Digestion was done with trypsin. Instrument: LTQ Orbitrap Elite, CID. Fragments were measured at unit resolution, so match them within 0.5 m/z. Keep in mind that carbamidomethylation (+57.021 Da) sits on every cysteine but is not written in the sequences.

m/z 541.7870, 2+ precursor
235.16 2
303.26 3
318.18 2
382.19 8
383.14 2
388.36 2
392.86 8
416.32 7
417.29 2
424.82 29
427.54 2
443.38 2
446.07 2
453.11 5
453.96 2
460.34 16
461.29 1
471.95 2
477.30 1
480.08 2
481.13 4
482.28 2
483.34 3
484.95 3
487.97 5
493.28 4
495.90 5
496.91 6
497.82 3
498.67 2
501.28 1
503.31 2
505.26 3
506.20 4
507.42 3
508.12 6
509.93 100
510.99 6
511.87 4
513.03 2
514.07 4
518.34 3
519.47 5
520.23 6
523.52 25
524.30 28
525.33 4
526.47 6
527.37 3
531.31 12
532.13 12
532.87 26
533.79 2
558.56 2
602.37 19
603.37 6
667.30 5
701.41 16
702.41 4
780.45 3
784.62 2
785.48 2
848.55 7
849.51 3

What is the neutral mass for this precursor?
1081.559 Da, obtained as 2 × (m/z − 1.00728).

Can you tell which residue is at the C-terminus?
It is arginine (R).

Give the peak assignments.
- 303.26: y(2)
- 382.19: b(3)
- 383.14: b(3) M+1
- 416.32: y(3)
- 417.29: y(3) M+1
- 424.82: y(7)(2+)
- 460.34: y(8)(2+)
- 524.30: a(5)
- 531.31: y(4)
- 532.87: prec-H2O(2+)
- 602.37: y(5)
- 603.37: y(5) M+1
- 667.30: b(6)
- 701.41: y(6)
- 702.41: y(6) M+1
- 780.45: b(7)
- 848.55: y(7)
- 849.51: y(7) M+1

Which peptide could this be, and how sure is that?
YAM[Oxidation]VADIKR
Posterior probability: 99%

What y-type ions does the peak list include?
y2, y3, y4, y5, y6, y7 and y8.

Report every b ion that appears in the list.
b3, b6 and b7.

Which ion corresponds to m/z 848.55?
The peak at m/z 848.55 is assigned to y(7), which represents the last 7 residues (MVADIKR), charge 1+.